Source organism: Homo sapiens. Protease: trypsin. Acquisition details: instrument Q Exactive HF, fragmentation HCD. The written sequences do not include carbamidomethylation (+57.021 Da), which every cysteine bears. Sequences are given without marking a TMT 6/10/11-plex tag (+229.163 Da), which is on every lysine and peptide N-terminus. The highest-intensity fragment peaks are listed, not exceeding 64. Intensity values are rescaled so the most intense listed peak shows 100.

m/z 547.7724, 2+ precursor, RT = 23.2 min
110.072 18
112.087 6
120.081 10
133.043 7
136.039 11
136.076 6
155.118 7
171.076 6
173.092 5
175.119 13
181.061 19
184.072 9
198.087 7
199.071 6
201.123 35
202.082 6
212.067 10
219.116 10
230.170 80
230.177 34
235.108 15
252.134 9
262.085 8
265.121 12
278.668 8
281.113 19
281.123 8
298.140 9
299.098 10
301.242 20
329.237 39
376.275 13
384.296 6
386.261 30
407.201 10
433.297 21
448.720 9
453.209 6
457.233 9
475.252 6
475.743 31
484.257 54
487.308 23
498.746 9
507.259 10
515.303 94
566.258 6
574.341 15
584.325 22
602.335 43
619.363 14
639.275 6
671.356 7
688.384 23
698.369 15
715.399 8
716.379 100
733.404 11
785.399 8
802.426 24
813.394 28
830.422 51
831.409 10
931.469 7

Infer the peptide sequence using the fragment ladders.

The neutral mass calculated from the precursor m/z 547.7724 and charge 2+ is 1093.530 Da.

b series, read from the N-terminus, beginning at a proton (1.007):
b1 329.237: +328.230 = V with the terminal +229.16
b2 386.261: +57.024 = G
b3 515.303: +129.042 = E
b4 602.335: +87.032 = S
b5 716.379: +114.044 = N
b6 830.422: +114.043 = N
Interval from the last b ion to the full peptide (MH+ less H2O): 246.10 = perhaps M(+15.99) + V (order unknown)

Sequence with mass gaps: VGESNN<246.10>.

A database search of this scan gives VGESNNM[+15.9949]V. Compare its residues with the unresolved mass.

246.10 = M[+15.9949]V (calculated 246.104)
The peptide's calculated mass is 1093.528 Da.

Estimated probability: 99%
Assigned peaks:
| m/z | ion |
|---|---|
| 716.379 | b5+ |
| 515.303 | b3+ |
| 230.170 | cleaved tag |
| 830.422 | b6+ |
| 602.335 | b4+ |
| 329.237 | b1+ |
| 201.123 | y2-CH4SO+ |
| 386.261 | b2+ |
| 813.394 | b6-NH3+ |
| 802.426 | a6+ |
| 487.308 | a3+ |
| 688.384 | a5+ |
| 584.325 | b4-H2O+ |
| 301.242 | a1+ |
| 574.341 | a4+ |
| 698.369 | b5-H2O+ |
| 265.121 | y2+ |
| 184.072 | int SN-H2O |
| 262.085 | int NM[+15.9949] |
| 202.082 | int SN |